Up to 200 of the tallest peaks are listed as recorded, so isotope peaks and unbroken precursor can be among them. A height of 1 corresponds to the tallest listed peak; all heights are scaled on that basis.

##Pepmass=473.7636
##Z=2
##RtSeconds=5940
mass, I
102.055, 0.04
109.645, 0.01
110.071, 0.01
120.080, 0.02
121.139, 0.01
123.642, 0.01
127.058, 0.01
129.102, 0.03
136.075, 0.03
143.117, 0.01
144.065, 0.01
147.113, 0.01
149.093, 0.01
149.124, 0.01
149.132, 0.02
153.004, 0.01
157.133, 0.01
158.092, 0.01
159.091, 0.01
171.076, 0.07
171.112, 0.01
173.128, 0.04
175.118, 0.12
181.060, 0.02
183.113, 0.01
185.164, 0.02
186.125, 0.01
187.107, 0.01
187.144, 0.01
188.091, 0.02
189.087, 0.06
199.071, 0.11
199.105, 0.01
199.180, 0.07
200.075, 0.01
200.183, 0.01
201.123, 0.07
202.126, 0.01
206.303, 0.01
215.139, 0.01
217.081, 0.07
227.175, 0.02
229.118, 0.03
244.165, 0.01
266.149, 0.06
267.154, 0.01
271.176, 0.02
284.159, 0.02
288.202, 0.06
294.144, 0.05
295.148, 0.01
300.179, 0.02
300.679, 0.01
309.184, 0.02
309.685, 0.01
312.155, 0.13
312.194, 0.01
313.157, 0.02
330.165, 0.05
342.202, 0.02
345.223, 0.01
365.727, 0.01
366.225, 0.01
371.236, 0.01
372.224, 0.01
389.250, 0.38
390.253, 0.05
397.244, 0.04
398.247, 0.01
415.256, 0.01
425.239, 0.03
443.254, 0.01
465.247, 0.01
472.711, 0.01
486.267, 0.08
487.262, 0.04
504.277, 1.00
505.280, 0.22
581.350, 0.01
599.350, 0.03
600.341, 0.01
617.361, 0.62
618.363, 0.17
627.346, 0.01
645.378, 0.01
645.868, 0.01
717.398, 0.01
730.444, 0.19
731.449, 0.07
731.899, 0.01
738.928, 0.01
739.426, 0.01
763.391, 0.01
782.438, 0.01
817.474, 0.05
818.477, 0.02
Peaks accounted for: a1 (102.055) | y1-NH3 (158.092) | int SL-CO (173.128) | y1 (175.118) | int SL-H2O (183.113) | int TL-CO (187.144) | a2 (189.087) | b2-H2O (199.071) | int LL-CO (199.180) | b2-H2O iso1 (200.075) | int LL-CO iso1 (200.183) | int SL (201.123) | int SL iso1 (202.126) | int TL (215.139) | b2 (217.081) | int LL (227.175) | int LD (229.118) | y2-NH3 (271.176) | y2 (288.202) | y5-H2O²⁺ (300.179) | y5-H2O²⁺ iso1 (300.679) | y5²⁺ (309.184) | y5²⁺ iso1 (309.685) | b3-H2O (312.155) | b3-H2O iso1 (313.157) | b3 (330.165) | int LLD (342.202) | y6²⁺ (365.727) | y6²⁺ iso1 (366.225) | y3-H2O (371.236) | y3-NH3 (372.224) | y3 (389.250) | y3 iso1 (390.253) | a4 (415.256) | b4-H2O (425.239) | b4 (443.254) | precursor-NH3²⁺ (465.247) | y4-H2O (486.267) | y4 (504.277) | y4 iso1 (505.280) | y5-H2O (599.350) | y5 (617.361) | y5 iso1 (618.363) | y6 (730.444) | y6 iso1 (731.449) | y7 (817.474) | y7 iso1 (818.477)
Ranking: {"ESLLDTLR": "very high, 99%"}
Elemental formula: C40H71N11O15
Precursor error: -0.5 ppm
Share of listed intensity explained: 85%
Backbone bonds with an ion: 7 of 7
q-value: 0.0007
Observed mass: 945.513 Da
Stretches of unproven order: none

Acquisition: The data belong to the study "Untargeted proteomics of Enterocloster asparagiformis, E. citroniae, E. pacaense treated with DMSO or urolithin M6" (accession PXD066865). Digestion was done with trypsin. Acquisition instrument: Orbitrap Fusion.